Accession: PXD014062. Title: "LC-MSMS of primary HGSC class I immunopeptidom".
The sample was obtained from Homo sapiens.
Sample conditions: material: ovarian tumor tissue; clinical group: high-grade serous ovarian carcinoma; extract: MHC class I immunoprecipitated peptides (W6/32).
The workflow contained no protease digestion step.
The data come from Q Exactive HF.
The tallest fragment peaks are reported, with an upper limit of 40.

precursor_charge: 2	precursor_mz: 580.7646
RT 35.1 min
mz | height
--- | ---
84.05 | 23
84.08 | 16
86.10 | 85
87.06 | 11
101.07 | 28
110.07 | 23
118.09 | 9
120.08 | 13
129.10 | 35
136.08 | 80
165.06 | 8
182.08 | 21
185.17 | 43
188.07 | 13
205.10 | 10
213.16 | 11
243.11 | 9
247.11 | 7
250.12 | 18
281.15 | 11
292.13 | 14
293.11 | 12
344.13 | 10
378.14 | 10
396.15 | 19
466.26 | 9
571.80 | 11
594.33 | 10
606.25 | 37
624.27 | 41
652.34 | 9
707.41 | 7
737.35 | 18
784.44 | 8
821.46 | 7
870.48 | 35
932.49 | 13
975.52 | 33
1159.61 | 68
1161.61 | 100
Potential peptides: {"EEHLDINQY": "almost certain"}
PTMs: none; Formula: C50H73N13O19; Precursor error: +0.1 ppm; Share of listed intensity explained: 45%; Bonds covered: 4 of 8; Protein: Prominin-2 (PROM2, Q8N271); Location: 569-577; Stretches of unproven order: E1-H3, L4-D5, N7-Q8
Matched peaks: 84.05 -> imm(E-H2O), 86.10 -> imm(L/I), 87.06 -> imm(N), 101.07 -> imm(Q), 110.07 -> imm(H), 136.08 -> imm(Y), 182.08 -> y1, 292.13 -> y2-H2O, 293.11 -> y2-NH3, 378.14 -> b3-H2O, 396.15 -> b3, 606.25 -> b5-H2O, 624.27 -> b5, 737.35 -> b6